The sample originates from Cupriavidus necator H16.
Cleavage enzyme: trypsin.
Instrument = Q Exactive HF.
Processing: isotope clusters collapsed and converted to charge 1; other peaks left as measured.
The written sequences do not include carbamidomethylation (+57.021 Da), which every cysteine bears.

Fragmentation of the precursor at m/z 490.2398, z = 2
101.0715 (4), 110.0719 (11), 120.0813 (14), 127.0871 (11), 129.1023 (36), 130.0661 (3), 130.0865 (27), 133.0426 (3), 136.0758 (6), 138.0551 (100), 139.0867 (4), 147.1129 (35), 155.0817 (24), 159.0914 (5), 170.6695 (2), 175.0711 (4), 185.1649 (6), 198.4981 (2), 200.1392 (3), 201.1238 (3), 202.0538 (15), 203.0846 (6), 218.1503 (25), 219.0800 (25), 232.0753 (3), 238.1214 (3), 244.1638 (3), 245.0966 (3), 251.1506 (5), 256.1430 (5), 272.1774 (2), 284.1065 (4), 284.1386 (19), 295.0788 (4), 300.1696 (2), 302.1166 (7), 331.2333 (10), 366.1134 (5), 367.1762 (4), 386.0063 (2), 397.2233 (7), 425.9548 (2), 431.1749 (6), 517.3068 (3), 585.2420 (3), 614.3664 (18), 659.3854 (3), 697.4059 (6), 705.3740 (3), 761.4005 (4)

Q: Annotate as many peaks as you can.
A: 129.1023 [y1-H2O]; 130.0865 [y1-NH3]; 147.1129 [y1]; 155.0817 [b2-CH4SO]; 159.0914 [imm(W)]; 200.1392 [y2-H2O]; 201.1238 [y2-NH3]; 218.1503 [y2]; 219.0800 [b2]; 302.1166 [b3-CH4SO]; 331.2333 [y3]; 366.1134 [b3]; 397.2233 [int PWI]; 431.1749 [int M(ox)PW]; 517.3068 [y4]; 614.3664 [y5]; 697.4059 [y6-CH4SO]; 761.4005 [y6]

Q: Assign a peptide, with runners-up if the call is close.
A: AM(ox)M(ox)PWIAK
Match confidence: 0.99
Other candidates: -

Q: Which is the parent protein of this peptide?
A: Ketol-acid reductoisomerase (NADP(+)) (ilvC, Q0KCU2), residues 322 to 329.

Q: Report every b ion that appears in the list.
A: b2 and b3.

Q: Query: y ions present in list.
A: y1, y2, y3, y4, y5 and y6.